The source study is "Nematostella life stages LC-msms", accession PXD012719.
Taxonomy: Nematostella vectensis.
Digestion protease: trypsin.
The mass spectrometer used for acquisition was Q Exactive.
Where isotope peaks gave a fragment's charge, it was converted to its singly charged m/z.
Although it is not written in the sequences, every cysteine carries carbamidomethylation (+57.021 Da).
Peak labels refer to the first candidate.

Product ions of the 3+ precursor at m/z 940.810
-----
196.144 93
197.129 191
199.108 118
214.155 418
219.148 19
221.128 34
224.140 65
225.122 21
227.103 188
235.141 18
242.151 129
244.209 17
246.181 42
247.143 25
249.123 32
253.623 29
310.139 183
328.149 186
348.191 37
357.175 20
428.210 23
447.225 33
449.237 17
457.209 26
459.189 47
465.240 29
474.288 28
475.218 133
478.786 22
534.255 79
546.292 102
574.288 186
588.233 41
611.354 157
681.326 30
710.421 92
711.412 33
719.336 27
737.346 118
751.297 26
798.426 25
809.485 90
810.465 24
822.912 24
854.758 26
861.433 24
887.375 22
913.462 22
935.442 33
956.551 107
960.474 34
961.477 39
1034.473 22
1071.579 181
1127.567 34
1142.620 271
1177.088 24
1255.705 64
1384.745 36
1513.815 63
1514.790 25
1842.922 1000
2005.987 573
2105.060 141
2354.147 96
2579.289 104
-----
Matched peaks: y16 = 1842.922 | y17 = 2005.987 | a2 = 214.155 | y10 = 1142.620 | PE internal = 227.103 | PET internal = 328.149 | PETFV internal = 574.288 | PET-18 internal = 310.139 | y9 = 1071.579 | y5 = 611.354 | y18 = 2105.060 | PETF internal = 475.218 | b2 = 242.151 | PT internal = 199.108 | PETFVY internal = 737.346 | y8 = 956.551 | y22 = 2579.289 | y6 = 710.421 | y7 = 809.485 | b2-18 = 224.140 | y11 = 1255.705 | PTME internal = 459.189 | y2 = 246.181 | PTMEE internal = 588.233 | b8-17 = 961.477 | TFV internal = 348.191 | y12 = 1384.745 | TF-28 internal = 221.128 | b8-18 = 960.474 | LADF internal = 447.225 | TF internal = 249.123 | y4 = 474.288 | FV internal = 247.143 | y14^2 = 822.912 | y20^2 = 1177.088 | y16-17^2 = 913.462 | y8^2 = 478.786 | b2-17 = 225.122 | FV-28 internal = 219.148
Ranking:
- QLPETFVYPTMEELADFVVHEVVK, probability 99%
Elemental formula: C131H198N28O39S
Calculated mass: 2819.4092 Da
Share of listed intensity explained: 81%
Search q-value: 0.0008
Protein's organism: Nematostella vectensis
Precursor neutral mass: 2819.408 Da
Order taken from the database: Q1-L2, P3-E4, T5-F6, P9-T10, M11-E12, E21-V22, V23-K24